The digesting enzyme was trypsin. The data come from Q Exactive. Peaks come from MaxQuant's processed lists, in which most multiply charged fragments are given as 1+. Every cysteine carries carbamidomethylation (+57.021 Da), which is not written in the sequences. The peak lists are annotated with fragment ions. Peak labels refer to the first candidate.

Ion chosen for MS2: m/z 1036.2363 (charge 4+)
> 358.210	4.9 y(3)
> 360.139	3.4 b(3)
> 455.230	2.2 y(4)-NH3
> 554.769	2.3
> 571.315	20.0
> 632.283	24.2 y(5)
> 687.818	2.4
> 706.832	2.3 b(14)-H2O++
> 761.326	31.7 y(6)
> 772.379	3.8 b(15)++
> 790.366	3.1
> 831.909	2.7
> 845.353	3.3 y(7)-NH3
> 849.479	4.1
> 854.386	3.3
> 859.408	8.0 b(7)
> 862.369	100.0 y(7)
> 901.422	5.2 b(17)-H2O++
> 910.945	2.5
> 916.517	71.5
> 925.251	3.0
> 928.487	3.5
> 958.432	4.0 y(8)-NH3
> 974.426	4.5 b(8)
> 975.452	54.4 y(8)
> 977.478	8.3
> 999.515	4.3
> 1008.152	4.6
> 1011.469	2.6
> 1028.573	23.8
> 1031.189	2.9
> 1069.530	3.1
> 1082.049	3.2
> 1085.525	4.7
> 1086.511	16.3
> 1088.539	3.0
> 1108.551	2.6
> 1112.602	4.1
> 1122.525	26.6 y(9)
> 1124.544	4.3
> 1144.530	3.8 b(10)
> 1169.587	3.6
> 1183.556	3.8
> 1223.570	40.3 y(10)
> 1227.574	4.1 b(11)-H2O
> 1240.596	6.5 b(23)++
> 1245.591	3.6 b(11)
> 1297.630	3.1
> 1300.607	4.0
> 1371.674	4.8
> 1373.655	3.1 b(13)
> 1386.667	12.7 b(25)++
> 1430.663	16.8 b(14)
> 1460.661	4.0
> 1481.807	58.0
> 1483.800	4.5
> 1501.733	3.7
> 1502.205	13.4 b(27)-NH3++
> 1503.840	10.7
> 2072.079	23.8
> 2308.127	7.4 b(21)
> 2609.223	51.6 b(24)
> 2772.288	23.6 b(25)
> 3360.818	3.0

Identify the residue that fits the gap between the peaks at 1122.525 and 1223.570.
That is a gap of 101.045, so it matches threonine (T) (residue mass 101.048).

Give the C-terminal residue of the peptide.
It is lysine (K).

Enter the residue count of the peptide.
Peptide length = 36 residues.

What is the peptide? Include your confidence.
- TEELKEEDIGTGAGLFEVNKFGDEYFTFITECNNPK: 99%

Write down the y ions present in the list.
y3, y5, y6, y7, y8, y9 and y10.

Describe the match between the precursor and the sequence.
Calculated m/z 1036.2360 implies an error of +0.3 ppm.